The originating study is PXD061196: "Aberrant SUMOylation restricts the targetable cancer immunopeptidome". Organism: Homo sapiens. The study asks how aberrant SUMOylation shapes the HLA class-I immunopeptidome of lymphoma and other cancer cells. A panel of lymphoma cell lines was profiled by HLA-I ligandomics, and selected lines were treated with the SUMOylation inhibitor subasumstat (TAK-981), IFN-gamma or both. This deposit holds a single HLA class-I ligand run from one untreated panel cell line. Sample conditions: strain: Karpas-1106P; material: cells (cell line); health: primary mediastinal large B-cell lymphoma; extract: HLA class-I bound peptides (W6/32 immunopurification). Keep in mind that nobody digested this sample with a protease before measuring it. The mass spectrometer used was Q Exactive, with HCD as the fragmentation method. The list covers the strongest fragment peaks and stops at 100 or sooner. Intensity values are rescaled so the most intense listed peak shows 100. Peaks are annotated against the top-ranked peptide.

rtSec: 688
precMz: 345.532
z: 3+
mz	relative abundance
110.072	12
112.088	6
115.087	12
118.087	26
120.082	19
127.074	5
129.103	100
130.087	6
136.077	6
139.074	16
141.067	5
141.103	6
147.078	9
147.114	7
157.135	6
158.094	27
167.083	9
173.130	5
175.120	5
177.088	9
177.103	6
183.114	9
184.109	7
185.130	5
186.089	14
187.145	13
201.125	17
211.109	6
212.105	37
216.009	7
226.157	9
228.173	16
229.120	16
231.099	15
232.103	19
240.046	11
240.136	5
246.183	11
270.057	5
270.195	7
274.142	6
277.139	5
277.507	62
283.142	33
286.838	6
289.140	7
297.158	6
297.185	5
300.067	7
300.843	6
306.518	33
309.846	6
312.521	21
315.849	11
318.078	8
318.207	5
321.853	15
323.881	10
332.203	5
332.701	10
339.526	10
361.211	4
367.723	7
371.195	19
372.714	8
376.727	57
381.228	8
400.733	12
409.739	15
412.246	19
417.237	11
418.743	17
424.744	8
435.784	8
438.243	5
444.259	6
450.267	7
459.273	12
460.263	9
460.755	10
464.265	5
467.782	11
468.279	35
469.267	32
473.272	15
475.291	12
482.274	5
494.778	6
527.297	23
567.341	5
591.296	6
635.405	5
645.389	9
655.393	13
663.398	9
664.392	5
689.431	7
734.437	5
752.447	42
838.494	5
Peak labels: 177.09 y2, 274.14 y3, 371.20 y4, 527.30 y5, 655.39 y6, 752.45 y7, 376.73 y7^2, 412.25 y8^2, 469.27 y9^2, 212.11 b2, 283.14 b3, 664.39 b6, 332.70 b6^2, 381.23 b7^2, 473.27 b9^2, 734.44 y7-18, 367.72 y7-18^2, 460.26 y9-18^2, 460.76 y9-17^2, 372.71 b7-17^2, 464.27 b9-18^2, 184.11 a2, 339.53 parent-18^3, 663.40 PKRPPS internal, 112.09 immonium R-17
Top candidate: PNAPKRPPSA
Confidence in the match: 99%
Modified residues: none | Theoretical neutral mass: 1033.5669 Da | Intensity explained: 31% | Bonds covered: 9 of 9 | Measured neutral mass: 1033.574 Da | Order not shown by the fragments: none